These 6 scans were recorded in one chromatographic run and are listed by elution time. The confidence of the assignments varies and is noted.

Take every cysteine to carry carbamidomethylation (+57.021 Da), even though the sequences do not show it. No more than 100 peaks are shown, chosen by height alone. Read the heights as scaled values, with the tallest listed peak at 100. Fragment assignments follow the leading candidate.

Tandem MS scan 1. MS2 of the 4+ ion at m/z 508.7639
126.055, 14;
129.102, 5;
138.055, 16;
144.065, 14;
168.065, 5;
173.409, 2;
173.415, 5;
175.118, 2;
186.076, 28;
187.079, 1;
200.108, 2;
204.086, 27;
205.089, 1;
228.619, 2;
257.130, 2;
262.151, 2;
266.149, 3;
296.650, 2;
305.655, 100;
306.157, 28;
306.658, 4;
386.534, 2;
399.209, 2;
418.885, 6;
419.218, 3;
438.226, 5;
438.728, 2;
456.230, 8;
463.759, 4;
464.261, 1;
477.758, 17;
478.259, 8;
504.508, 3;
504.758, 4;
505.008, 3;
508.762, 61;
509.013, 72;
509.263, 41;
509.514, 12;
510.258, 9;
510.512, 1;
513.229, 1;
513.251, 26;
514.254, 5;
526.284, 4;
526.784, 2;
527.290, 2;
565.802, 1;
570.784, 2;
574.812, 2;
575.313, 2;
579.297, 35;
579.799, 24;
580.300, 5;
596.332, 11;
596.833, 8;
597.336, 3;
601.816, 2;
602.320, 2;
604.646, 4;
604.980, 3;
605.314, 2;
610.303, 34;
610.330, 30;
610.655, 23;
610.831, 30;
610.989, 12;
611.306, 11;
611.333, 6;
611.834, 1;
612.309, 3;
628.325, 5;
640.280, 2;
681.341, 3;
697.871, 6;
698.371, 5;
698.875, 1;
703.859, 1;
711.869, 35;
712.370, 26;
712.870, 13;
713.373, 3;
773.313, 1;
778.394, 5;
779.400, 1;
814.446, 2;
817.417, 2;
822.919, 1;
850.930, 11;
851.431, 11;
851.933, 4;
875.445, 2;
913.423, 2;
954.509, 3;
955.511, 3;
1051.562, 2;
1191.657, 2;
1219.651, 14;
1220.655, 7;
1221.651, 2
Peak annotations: no assignments
Putative peptide: no reliable match

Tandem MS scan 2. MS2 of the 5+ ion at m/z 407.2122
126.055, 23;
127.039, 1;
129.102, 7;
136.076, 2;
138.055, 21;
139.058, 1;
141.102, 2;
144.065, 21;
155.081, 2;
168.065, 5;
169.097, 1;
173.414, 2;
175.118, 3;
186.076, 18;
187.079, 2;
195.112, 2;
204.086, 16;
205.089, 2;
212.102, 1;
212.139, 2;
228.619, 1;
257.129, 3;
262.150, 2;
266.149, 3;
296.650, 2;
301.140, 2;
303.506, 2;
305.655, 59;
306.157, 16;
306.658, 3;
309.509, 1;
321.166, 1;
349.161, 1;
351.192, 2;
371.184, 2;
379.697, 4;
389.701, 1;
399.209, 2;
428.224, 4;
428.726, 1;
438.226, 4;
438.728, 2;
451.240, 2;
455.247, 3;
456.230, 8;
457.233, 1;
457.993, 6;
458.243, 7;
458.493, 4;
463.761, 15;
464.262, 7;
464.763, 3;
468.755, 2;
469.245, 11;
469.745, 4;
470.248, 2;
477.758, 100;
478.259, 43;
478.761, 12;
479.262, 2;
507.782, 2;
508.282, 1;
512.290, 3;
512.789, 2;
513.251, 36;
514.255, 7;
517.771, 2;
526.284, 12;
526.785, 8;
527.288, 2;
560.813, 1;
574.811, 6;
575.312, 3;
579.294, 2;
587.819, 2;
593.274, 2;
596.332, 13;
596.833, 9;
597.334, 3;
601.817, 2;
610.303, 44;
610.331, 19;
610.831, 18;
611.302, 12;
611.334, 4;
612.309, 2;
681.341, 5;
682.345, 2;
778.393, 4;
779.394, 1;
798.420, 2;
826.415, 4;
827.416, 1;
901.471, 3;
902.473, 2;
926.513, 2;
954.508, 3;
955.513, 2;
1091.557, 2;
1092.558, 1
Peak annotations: no assignments
Putative peptide: no confident match

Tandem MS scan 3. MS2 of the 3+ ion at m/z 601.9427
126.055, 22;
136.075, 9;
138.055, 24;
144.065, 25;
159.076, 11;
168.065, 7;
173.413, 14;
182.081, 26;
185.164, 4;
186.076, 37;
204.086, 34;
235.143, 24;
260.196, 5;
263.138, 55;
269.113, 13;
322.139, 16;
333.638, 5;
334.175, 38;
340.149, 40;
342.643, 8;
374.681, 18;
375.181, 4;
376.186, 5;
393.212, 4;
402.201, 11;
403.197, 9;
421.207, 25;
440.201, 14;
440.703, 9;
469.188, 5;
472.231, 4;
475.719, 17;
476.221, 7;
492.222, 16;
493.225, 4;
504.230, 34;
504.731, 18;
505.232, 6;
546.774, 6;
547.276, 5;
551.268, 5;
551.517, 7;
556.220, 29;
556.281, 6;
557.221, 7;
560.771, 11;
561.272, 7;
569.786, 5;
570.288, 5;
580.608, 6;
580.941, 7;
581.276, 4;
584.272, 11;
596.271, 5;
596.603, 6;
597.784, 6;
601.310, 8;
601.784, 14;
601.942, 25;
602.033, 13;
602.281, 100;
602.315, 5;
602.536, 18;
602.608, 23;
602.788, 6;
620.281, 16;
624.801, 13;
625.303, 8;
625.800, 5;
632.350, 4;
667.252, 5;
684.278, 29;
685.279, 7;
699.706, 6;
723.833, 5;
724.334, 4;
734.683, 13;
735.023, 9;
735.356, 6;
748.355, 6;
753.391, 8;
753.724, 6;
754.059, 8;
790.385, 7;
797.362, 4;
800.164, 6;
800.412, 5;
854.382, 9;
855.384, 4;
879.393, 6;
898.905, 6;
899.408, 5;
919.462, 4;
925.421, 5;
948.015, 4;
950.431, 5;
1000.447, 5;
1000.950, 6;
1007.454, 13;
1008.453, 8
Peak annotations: 504.230 = b10^2 | 684.278 = y5 | 556.220 = y4 | 601.942 = prec^3 | 374.681 = b7^2 | 504.731 = b10^2 M+1 | 475.719 = b9^2 | 440.201 = b8^2 | 1007.454 = b10 | 624.801 = b12^2 | 560.771 = b11^2 | 854.382 = y7 | 440.703 = b8^2 M+1 | 625.303 = b12^2 M+1 | 342.643 = y5^2 | 1008.453 = b10 M+1 | 561.272 = b11^2 M+1 | 557.221 = y4 M+1 | 476.221 = b9^2 M+1 | 580.941 = prec-64^3 M+1 | 685.279 = y5 M+1 | 505.232 = b10^2 M+2 | 580.608 = prec-64^3 | 879.393 = b8 | 748.355 = b7 | 596.603 = prec-17^3 M+1 | 667.252 = y5-17 | 950.431 = b9 | 469.188 = y3 | 596.271 = prec-17^3 | 625.800 = b12^2 M+2 | 333.638 = y5-18^2 | 925.421 = y8 | 797.362 = y6 | 375.181 = b7^2 M+1 | 581.276 = prec-64^3 M+2 | 855.384 = y7 M+1 | 185.164 = a2
Putative peptide: VLHHM(ox)GGMAGLQSMM(diox)R (50%); VLHHM(ox)GGMAGLQSM(diox)MR (35%)
Localization is not certain.

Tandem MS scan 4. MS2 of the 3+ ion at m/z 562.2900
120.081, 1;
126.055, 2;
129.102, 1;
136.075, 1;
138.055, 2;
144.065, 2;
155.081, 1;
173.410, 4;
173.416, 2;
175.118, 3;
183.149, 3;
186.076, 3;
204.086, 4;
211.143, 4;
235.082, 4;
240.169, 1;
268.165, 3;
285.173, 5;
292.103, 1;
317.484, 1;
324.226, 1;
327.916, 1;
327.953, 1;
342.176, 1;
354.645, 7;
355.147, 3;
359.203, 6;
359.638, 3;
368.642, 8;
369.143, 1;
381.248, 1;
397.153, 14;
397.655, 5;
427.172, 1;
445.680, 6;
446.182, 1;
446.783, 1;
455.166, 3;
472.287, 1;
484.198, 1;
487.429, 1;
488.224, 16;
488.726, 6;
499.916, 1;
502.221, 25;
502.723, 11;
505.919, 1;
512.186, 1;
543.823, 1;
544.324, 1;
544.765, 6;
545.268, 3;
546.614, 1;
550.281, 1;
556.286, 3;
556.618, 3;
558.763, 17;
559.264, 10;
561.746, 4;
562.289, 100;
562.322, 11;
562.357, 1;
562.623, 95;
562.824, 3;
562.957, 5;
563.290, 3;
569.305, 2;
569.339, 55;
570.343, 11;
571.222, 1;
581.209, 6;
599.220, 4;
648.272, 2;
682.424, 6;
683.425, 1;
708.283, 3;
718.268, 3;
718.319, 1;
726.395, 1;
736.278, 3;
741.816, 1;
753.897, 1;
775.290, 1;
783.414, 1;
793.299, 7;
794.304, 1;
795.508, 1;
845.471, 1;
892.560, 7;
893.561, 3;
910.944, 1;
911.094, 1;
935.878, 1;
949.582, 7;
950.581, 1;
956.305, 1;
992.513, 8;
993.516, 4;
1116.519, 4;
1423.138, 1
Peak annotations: 562.289 = prec^3 | 562.623 = prec^3 M+1 | 569.339 = y5 | 502.221 = b10^2 | 558.763 = b11^2 | 397.153 = b8^2 | 502.723 = b10^2 M+1 | 570.343 = y5 M+1 | 559.264 = b11^2 M+1 | 368.642 = b7^2 | 892.560 = y8 | 949.582 = y9 | 793.299 = b8 | 359.203 = y3 | 682.424 = y6 | 581.209 = b6-18 | 445.680 = b9^2 | 562.957 = prec^3 M+2 | 397.655 = b8^2 M+1 | 285.173 = y5^2 | 211.143 = internal PL | 235.082 = b2 | 599.220 = b6 | 1116.519 = b11 | 893.561 = y8 M+1 | 175.118 = y1 | 556.618 = prec-17^3 | 736.278 = b7 | 183.149 = internal PL-28 | 359.638 = b7-18^2 | 455.166 = b4 | 556.286 = prec-18^3 | 708.283 = a7 | 268.165 = internal GPL | 718.268 = b7-18 | 563.290 = prec^3 M+3 | 472.287 = y4 | 794.304 = b8 M+1 | 512.186 = b5 | 136.075 = imm(Y) | 427.172 = a4 | 342.176 = y3-17 | 795.508 = y7 | 683.425 = y6 M+1 | 446.783 = y8^2 | 292.103 = b3 | 324.226 = internal PLL | 543.823 = y10^2 | 381.248 = internal GPLL | 950.581 = y9 M+1 | 446.182 = b9^2 M+1 | 544.324 = y10^2 M+1 | 571.222 = a6 | 155.081 = internal GP | 369.143 = b7^2 M+1 | 775.290 = b8-18
Putative peptide: HD(-h2o)GYGSHGPLLPLPSR (85%)

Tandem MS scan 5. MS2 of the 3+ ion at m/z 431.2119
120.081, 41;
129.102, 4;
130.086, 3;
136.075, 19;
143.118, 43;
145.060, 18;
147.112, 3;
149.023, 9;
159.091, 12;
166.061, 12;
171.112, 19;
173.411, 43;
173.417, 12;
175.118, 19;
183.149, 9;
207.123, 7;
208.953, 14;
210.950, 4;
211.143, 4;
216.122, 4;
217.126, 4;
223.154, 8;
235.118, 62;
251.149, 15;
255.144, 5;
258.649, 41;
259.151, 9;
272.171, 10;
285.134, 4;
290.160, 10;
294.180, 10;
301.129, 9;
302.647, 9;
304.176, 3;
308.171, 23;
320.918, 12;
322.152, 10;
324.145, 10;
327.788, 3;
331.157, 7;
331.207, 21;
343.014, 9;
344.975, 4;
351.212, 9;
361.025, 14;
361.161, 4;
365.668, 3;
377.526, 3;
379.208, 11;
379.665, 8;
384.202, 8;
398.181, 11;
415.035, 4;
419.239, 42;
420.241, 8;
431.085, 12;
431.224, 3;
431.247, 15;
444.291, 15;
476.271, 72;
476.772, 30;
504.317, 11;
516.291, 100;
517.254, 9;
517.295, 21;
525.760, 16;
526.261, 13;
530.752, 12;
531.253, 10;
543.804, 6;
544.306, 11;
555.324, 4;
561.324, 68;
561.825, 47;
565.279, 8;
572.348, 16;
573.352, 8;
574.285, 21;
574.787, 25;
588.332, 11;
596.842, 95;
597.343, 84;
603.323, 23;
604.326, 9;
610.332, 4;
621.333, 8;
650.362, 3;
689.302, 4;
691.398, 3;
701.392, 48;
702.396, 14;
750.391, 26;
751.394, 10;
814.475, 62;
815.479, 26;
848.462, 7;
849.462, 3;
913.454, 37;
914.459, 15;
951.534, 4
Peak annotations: 516.291 = y4 | 419.239 = y3 | 120.081 = imm(F) | 258.649 = y4^2 | 913.454 = y7 | 750.391 = y6 | 574.787 = y9^2 M+1 | 603.323 = y5 | 574.285 = y9^2 | 517.295 = y4 M+1 | 136.075 = imm(Y) | 145.060 = b2 | 525.760 = y8^2 | 914.459 = y7 M+1 | 526.261 = y8^2 M+1 | 398.181 = internal PHY | 322.152 = internal SPH | 272.171 = y2 | 751.394 = y6 M+1 | 604.326 = y5 M+1 | 259.151 = y4^2 M+1 | 420.241 = y3 M+1 | 565.279 = y9-18^2 | 379.665 = b7-18^2 | 255.144 = y2-17 | 361.161 = b4-18 | 689.302 = b6
Putative peptide: GSPHYFSPFRP (99%)

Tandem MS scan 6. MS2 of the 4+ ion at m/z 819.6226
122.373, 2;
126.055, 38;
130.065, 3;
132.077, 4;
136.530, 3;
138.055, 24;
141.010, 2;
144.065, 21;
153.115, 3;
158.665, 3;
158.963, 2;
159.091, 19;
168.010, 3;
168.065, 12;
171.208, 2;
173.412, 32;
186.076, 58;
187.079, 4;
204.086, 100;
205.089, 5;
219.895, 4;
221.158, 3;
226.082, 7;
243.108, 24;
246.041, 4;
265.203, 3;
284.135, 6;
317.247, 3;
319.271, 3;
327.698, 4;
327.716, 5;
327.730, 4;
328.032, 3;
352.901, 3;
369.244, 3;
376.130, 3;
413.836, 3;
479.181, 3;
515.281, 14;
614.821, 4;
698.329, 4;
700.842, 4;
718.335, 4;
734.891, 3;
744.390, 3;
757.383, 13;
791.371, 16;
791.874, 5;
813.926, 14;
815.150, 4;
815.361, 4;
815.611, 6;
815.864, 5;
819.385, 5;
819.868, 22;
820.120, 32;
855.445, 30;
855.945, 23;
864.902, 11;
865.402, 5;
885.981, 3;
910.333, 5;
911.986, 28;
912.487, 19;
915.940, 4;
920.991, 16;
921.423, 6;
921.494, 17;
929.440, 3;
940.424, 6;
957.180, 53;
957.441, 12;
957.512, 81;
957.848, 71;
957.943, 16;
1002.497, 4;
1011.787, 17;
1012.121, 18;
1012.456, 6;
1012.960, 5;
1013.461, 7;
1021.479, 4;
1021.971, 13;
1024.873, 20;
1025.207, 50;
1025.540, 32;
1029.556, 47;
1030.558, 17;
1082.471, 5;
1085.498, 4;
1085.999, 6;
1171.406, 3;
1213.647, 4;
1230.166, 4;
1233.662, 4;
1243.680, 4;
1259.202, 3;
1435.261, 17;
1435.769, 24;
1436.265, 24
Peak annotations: 243.108 = b2 | 159.091 = imm(W) | 1012.121 = y24^3 M+1 | 1011.787 = y24^3 | 957.943 = y15^2 M+1 | 791.371 = y12^2 | 957.441 = y15^2 | 864.902 = y13^2 | 226.082 = b2-17 | 815.611 = prec-17^4 M+1 | 1085.999 = y17^2 M+1 | 284.135 = y2 | 1012.456 = y24^3 M+2 | 1082.471 = y8 | 815.864 = prec-17^4 M+2 | 865.402 = y13^2 M+1 | 791.874 = y12^2 M+1 | 1021.479 = y16^2 | 815.361 = prec-17^4 | 698.329 = y11^2 | 1085.498 = y17^2
Putative peptide: NQSQGYNQWQQGQFWGQKPWSQHYHQ (90%)

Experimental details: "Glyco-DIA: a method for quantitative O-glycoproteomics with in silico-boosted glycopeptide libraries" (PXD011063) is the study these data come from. Taxon: Homo sapiens. Method development for quantitative O-glycoproteomics using data-independent acquisition with a spectral library of core1 O-glycopeptides built from cell lines and human serum. Conditions of this sample: material: cells; extract: tryptic digest, VVA lectin enrichment (Tn glycopeptides). Cleavage enzyme: trypsin. Spectra were acquired by HCD fragmentation; the instrument was Orbitrap Fusion.